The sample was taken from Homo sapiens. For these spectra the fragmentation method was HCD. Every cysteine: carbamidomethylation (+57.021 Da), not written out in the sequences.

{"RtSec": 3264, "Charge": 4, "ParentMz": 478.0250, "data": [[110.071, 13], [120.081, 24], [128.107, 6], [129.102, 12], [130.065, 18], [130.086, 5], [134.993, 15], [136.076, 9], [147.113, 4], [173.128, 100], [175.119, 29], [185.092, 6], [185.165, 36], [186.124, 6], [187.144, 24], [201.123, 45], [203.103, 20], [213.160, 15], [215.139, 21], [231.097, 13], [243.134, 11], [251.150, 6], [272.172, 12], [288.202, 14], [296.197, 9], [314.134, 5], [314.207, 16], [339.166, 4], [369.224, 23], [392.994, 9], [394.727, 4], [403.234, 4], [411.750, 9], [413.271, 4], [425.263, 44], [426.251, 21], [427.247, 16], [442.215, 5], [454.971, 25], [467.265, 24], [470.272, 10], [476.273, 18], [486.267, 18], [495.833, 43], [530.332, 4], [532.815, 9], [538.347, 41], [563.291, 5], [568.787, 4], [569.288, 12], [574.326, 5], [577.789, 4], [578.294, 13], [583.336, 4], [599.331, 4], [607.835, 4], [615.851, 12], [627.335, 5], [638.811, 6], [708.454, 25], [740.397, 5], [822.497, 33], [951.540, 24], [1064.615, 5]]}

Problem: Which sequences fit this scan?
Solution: TVLVTETTLENGLIHLR - very high

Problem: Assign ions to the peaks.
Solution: 175.12 (y1), 288.20 (y2), 425.26 (y3), 538.35 (y4), 708.45 (y6), 822.50 (y7), 411.75 (y7 2+), 951.54 (y8), 476.27 (y8 2+), 1064.62 (y9), 532.82 (y9 2+), 583.34 (y10 2+), 201.12 (b2), 314.21 (b3), 413.27 (b4), 403.23 (y7-NH3 2+), 467.27 (y8-H2O 2+), 574.33 (y10-H2O 2+), 740.40 (y13-NH3 2+), 296.20 (b3-H2O), 173.13 (a2), 185.09 (int. TT-H2O), 185.17 (int. VL-CO), 187.14 (int. TL-CO), 203.10 (int. TT), 213.16 (int. VL), 215.14 (int. TL), 231.10 (int. TE), 243.13 (int. LE), 251.15 (int. IH), 110.07 (immonium H)

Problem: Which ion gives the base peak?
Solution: The peak at m/z 173.128 is a2: the first 2 residues (TV), charge 1+, minus CO.

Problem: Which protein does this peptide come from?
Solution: DNA polymerase subunit gamma-2 (POLG2, Q9UHN1), residues 440 to 456.

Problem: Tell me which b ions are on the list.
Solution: b2, b3 and b4.